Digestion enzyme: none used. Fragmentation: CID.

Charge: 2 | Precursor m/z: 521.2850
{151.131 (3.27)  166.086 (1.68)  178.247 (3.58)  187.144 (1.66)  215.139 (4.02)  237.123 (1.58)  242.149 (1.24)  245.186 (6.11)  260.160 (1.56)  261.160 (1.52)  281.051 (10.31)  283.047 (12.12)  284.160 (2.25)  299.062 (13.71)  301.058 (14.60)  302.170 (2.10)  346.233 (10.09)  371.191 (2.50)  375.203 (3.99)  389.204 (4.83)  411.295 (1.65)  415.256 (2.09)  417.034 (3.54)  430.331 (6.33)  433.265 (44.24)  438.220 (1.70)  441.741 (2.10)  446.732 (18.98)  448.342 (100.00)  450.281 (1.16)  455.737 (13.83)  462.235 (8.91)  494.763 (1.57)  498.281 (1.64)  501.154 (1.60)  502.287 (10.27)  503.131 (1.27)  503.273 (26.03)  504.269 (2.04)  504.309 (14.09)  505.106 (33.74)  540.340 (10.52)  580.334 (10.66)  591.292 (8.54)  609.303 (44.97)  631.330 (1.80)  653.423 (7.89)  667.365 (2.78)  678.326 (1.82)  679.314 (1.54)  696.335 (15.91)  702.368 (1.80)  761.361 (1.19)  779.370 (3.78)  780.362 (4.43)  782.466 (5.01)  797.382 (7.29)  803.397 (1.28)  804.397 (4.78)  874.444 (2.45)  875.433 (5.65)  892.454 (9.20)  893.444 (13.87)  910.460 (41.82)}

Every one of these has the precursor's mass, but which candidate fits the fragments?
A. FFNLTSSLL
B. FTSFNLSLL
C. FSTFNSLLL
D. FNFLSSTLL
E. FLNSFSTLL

Option E, FLNSFSTLL. How many b and y ions does each candidate match? 3 for A, 3 for B, 3 for C, 7 for D and 12 for E.

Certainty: very strong
Ions assigned:
y(2) +LL: 245.186
y(3) +T: 346.233
y(4) +S: 433.265
y(5) +F: 580.334
y(6) +S: 667.365
b(2) +FL: 261.160
b(3) +N: 375.203
b(4) +S: 462.235
b(5) +F: 609.303
b(6) +S: 696.335
b(7) +T: 797.382
b(8) +L: 910.460
y(4)-H2O: 415.256
b(5)-H2O: 591.292
b(6)-H2O: 678.326
b(6)-NH3: 679.314
b(7)-H2O: 779.370
b(7)-NH3: 780.362
b(8)-H2O: 892.454
b(8)-NH3: 893.444
internal TL-CO: 187.144
internal TL: 215.139
internal STL-H2O: 284.160
internal STL: 302.170
Further peaks fit a co-eluting peptide: ILLAELEQL, charge 2, m/z 521.31; its peaks: y(2) 260.160, y(3) 389.204, b(4) 411.295, y(4) 502.287, b(5) 540.340, y(5) 631.330, b(6) 653.423, y(6) 702.368, b(7) 782.466